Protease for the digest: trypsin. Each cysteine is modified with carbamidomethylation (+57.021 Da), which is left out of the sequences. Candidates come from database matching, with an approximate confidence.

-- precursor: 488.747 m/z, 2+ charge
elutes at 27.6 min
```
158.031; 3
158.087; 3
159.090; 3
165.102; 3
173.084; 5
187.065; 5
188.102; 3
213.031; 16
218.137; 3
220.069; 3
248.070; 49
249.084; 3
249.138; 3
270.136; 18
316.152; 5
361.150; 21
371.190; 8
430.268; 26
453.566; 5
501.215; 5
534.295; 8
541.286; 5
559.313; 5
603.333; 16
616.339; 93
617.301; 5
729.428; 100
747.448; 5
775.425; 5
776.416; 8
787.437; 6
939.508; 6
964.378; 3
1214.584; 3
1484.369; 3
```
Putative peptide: SCLGEALAR (98%)
PTMs: only the fixed ones
Calculated mass: 975.4808 Da
Bond coverage: 4 of 8
Order taken from the database: S1-C2, A6-R9
Ion assignments:
```
158.031; 3 none
158.087; 3 y1-NH3
159.090; 3 none
165.102; 3 none
173.084; 5 none
187.065; 5 none
188.102; 3 none
213.031; 16 none
218.137; 3 none
220.069; 3 a2
248.070; 49 b2
249.084; 3 none
249.138; 3 none
270.136; 18 none
316.152; 5 none
361.150; 21 b3
371.190; 8 LGEA internal
430.268; 26 y4
453.566; 5 none
501.215; 5 none
534.295; 8 none
541.286; 5 none
559.313; 5 y5
603.333; 16 none
616.339; 93 y6
617.301; 5 none
729.428; 100 y7
747.448; 5 none
775.425; 5 none
776.416; 8 none
787.437; 6 none
939.508; 6 none
964.378; 3 none
1214.584; 3 none
1484.369; 3 none
```